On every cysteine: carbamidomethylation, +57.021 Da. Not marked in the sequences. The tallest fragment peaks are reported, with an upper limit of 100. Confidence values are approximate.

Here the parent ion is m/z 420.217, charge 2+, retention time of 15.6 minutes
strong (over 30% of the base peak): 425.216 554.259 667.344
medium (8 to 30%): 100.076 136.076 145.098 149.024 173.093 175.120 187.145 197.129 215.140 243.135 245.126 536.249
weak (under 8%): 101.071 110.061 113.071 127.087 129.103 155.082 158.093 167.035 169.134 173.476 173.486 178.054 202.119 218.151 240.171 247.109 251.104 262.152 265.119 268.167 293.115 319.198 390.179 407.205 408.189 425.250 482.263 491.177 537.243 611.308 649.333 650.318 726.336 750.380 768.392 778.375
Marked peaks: 175.120 y1 +R, 262.152 y2 +S, 425.216 y3 +Y, 554.259 y4 +E, 667.344 y5 +I, 768.392 y6 +T, 173.093 b2 +AT, 158.093 y1-NH3, 245.126 y2-NH3, 407.205 y3-H2O, 408.189 y3-NH3, 536.249 y4-H2O, 649.333 y5-H2O, 650.318 y5-NH3, 750.380 y6-H2O, 155.082 b2-H2O, 268.167 b3-H2O, 145.098 a2, 187.145 int(TI-CO), 197.129 int(TI-H2O), 215.140 int(TI), 243.135 int(IE), 251.104 int(YS), 265.119 int(EY-CO), 293.115 int(EY), 136.076 immonium Y
Match: ATIEYSR
Posterior probability: 99%
Molecular formula: C36H58N10O13 | Theoretical neutral mass: 838.4185 Da | Explained intensity: 81% | Bonds covered: 6 of 6 | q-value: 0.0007 | Protein match: Glycolate oxidase, subunit GlcD (glcD, Q726S9) | Observed mass: 838.419 Da | Order not fixed by the main ion series: none

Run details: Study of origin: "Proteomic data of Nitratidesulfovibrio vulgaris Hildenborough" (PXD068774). Organism(s): Nitratidesulfovibrio vulgaris str. Hildenborough. Conditions of this sample: strain: Hildenborough DSM 644; material: whole cell pellet; treatment: no sulfamethoxazole; dose: 0 µM; medium: hydrogen, acetate, sulfate; time: day 31, late stationary phase; extract: tryptic digest of crude extract. The enzyme used for digestion was trypsin. Acquisition details: instrument Orbitrap Fusion, fragmentation HCD.